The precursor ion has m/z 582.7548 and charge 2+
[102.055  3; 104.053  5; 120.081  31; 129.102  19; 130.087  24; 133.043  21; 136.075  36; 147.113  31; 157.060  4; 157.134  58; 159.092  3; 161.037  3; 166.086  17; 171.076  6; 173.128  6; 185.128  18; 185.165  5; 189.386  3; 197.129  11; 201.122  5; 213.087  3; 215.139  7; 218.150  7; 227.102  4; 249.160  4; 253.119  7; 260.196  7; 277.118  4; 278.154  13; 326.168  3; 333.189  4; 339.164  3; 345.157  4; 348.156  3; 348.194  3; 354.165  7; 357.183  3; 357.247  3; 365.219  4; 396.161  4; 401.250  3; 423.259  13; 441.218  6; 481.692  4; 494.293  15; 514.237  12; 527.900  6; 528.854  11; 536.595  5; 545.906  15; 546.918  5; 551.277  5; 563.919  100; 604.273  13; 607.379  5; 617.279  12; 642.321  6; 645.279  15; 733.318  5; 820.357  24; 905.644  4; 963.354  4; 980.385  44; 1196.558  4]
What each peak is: 147.113 = y1 +K, 278.154 = y2 +M, 441.218 = y3 +Y, 604.273 = y4 +Y, 733.318 = y5 +E, 820.357 = y6 +S, 980.385 = y7 +C(cam), 185.128 = b2 +AL, 345.157 = b3 +C(cam), 129.102 = y1-H2O, 130.087 = y1-NH3, 963.354 = y7-NH3, 481.692 = y7-H2O^2, 157.134 = a2, 102.055 = imm(E), 104.053 = imm(M), 133.043 = imm(C(cam)), 136.075 = imm(Y)
Putative IDs:
#1 ALC(cam)SEYYMK | 0.90
Formula: C51H77N11O16S2
Mass error: -3.5 ppm
Explained intensity: 45%
Cleavages seen: 7 of 8
Protein match: Tubulin-specific chaperone D (TBCD, Q9BTW9)
Precursor neutral mass: 1163.495 Da

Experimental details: In terms of species, the sample is from Homo sapiens. Experimental condition: material: colorectal tissue, microdissected cells (FFPE); clinical group: cancer. How were the ions fragmented? By HCD.